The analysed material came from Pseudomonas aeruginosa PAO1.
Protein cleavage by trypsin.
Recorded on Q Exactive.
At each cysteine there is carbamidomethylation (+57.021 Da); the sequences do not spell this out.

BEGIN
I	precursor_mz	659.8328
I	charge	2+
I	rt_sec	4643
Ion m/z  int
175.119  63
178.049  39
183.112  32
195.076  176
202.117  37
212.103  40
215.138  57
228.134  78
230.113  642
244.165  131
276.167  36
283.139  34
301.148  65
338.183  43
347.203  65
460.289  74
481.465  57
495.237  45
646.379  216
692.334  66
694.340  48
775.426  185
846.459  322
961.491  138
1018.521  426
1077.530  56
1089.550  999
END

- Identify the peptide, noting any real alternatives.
  TQAGDAESVLATR (confident, 99%)

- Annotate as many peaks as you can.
  175.119 y1
202.117 a2
212.103 b2-H2O
230.113 b2
276.167 y2
283.139 b3-H2O
301.148 b3
347.203 y3
460.289 y4
646.379 y6
775.426 y7
846.459 y8
961.491 y9
1018.521 y10
1089.550 y11

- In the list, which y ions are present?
  y1, y2, y3, y4, y6, y7, y8, y9, y10 and y11.